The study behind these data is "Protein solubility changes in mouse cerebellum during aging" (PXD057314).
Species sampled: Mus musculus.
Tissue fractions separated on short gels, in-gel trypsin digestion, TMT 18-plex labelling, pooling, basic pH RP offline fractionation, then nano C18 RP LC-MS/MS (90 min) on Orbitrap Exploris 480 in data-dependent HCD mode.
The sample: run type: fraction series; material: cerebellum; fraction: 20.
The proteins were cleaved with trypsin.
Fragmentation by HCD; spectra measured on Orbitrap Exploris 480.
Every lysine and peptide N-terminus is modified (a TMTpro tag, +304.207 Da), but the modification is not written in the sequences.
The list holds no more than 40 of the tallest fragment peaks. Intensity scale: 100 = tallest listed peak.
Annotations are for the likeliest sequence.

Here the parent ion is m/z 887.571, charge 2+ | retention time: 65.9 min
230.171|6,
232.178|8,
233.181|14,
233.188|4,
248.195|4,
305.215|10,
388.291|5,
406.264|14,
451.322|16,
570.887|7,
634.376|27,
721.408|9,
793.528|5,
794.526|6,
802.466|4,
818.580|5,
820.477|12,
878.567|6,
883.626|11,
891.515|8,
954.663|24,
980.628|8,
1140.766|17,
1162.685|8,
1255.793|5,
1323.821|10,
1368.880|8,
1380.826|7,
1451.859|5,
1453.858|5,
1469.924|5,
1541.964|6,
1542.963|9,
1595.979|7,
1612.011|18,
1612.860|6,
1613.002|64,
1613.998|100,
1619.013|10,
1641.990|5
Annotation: 451.322 y1 +K, 883.626 y2 +K, 1140.766 y5 +SGI, 570.887 y5^2, 634.376 b3 +ISE, 721.408 b4 +S, 891.515 b6 +GI, 1323.821 b7 +K, 878.567 p-H2O^2, 305.215 intact tag
Proposed sequence: ISESGIKK
Estimated probability: 90%
Not ruled out: none
Theoretical neutral mass: 1773.1182 Da
Intensity explained: 24%
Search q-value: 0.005
From protein: Exocyst complex component 4 (Exoc4, O35382)
Location: 863-870
Organism: Mus musculus
Residues whose order the peaks leave open: I1-E3, G5-I6